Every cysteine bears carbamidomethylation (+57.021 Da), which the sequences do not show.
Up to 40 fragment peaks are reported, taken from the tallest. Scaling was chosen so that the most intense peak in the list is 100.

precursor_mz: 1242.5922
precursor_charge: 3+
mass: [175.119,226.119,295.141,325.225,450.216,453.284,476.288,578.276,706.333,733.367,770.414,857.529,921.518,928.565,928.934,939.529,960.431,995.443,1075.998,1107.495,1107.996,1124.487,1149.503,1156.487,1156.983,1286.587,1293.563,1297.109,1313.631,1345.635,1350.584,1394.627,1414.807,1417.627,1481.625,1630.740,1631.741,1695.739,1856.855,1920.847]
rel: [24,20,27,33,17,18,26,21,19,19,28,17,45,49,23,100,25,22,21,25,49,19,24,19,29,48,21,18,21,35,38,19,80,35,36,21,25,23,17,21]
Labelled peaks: none
Top hit: no peptide assigned

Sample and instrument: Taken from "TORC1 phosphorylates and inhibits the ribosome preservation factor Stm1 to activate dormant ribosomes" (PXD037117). Species listed for the study: Saccharomyces cerevisiae and Homo sapiens. Conditions of this sample: extract: phosphopeptides (Fe(III)-IMAC enrichment). Spectra from Orbitrap Fusion Lumos.